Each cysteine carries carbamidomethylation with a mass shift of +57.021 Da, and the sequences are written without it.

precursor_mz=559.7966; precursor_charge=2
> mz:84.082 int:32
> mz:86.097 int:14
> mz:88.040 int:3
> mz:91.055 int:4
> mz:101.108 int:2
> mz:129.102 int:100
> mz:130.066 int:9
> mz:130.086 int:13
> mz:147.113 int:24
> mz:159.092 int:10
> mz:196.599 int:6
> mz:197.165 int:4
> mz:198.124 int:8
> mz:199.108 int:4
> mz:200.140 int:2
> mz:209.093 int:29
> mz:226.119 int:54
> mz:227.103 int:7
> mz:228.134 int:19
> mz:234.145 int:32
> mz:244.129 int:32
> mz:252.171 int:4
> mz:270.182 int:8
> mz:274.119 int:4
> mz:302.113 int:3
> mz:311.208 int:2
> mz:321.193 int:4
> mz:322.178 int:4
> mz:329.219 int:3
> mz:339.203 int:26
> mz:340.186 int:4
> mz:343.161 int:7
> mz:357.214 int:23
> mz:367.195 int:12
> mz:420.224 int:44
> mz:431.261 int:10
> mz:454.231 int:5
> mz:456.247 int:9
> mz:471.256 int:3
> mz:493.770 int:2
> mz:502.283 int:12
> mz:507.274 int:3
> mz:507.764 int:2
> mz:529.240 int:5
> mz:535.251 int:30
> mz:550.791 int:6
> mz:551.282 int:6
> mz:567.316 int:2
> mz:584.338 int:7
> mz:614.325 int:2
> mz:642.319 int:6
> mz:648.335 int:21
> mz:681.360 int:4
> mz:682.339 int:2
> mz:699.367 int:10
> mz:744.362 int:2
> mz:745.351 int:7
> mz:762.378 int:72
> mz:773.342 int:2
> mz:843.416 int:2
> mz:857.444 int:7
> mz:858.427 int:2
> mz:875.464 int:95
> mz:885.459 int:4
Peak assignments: immonium K-NH3 = 84.082 | immonium L/I = 86.097 | a1 = 88.040 | immonium K = 101.108 | y1-H2O = 129.102 | y1-NH3 = 130.086 | y1 = 147.113 | immonium W = 159.092 | int LN-CO = 200.140 | b2-H2O = 226.119 | b2-NH3 = 227.103 | int LN = 228.134 | y2 = 234.145 | b2 = 244.129 | int WS = 274.119 | int DW = 302.113 | a3 = 329.219 | b3-H2O = 339.203 | b3-NH3 = 340.186 | int NLD = 343.161 | b3 = 357.214 | y3 = 420.224 | b4-NH3 = 454.231 | int LNLD = 456.247 | b4 = 471.256 | y8-NH3(2+) = 493.770 | y8(2+) = 502.283 | int NLDW = 529.240 | y4 = 535.251 | p-H2O(2+) = 550.791 | p-NH3(2+) = 551.282 | b5-NH3 = 567.316 | b5 = 584.338 | y5 = 648.335 | b6-H2O = 681.360 | b6-NH3 = 682.339 | b6 = 699.367 | y6-H2O = 744.362 | y6-NH3 = 745.351 | y6 = 762.378 | y7-H2O = 857.444 | y7 = 875.464
Best candidate: DKLNLDWSK, almost certain
Modifications: none; Molecular formula: C50H79N13O16; Precursor error: +1.7 ppm; Matched intensity: 86%; Bonds covered: 8 of 8; Source protein: 3-ketoacyl-CoA thiolase (SMACR_07268, A0A8S8ZS70); Residues: 350-358; Observed mass: 1117.579 Da

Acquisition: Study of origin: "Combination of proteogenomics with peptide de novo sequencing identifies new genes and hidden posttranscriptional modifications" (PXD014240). Sample origin: Sordaria macrospora. The sample: strain: R19027 (wild type); genotype: wild type; genome: PRJNA391581; material: mycelium; time: 7 days; medium: BMM liquid medium; method: trypsin digestion, pH 8. The sample was digested using trypsin.